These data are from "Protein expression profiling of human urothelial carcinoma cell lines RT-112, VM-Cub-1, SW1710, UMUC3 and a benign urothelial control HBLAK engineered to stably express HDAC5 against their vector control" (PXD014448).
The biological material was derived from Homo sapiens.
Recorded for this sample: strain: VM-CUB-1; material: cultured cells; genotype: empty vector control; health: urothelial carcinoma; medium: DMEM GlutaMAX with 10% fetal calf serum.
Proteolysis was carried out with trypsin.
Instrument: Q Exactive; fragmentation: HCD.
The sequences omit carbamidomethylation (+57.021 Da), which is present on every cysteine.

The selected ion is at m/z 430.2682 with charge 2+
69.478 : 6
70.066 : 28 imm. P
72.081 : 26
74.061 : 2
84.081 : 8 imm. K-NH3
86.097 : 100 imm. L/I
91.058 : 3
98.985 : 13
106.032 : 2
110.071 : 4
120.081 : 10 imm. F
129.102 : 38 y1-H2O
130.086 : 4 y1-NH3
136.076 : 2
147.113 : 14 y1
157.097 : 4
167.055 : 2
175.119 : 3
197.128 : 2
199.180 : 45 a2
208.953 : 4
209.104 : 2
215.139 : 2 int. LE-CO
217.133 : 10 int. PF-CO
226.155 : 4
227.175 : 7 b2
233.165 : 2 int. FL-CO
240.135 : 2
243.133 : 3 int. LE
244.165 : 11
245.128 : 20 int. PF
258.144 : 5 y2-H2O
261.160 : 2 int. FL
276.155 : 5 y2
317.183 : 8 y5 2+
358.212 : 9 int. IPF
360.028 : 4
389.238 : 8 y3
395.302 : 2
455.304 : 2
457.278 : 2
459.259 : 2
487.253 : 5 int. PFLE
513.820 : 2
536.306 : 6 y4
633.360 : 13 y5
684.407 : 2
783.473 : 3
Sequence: LIPFLEK
Chance of being right: 99%
Chemical formula: C43H70N8O10
Monoisotopic mass: 858.5215 Da
Explained intensity: 76%
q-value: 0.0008
Species: Homo sapiens
Observed mass: 858.522 Da
Residues the ladder does not order: none